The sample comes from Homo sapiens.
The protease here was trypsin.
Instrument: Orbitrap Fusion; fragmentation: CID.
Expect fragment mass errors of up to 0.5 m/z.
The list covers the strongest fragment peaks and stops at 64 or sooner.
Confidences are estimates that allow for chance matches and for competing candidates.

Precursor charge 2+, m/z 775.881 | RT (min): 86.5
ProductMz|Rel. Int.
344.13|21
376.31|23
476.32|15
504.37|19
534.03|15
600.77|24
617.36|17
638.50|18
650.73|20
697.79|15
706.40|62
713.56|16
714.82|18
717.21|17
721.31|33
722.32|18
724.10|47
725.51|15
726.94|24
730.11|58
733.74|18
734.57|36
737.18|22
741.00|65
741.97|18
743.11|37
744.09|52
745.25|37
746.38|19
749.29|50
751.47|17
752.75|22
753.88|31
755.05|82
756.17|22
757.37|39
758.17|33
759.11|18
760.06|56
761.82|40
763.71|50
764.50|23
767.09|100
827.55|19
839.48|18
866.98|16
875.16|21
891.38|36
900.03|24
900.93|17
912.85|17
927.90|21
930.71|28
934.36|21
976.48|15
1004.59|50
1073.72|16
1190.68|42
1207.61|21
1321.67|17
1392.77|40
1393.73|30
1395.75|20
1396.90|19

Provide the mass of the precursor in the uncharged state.
The value is 1549.747 Da, the product of (m/z − 1.00728) and 2.

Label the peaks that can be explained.
717.21 = y5; 934.36 = y7 +C(cam)G; 1207.61 = y9 +C(cam)L; 504.37 = b2 +(tmt)-NC(cam); 617.36 = b3 +L; 891.38 = b6 +C(cam)GG; 1004.59 = b7 +L; 1190.68 = b8 +W; 476.32 = a2; 344.13 = b1 or y2-NH3; 767.09 = precursor-H2O^2

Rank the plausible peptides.
(tmt)-NC(cam)LC(cam)GGLWWR - high

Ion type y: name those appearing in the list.
y5, y7 and y9.

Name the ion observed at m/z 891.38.
The ion b6 accounts for m/z 891.38: the first 6 residues (NCLCGG), charge 1+.

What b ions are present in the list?
b2, b3, b6, b7 and b8.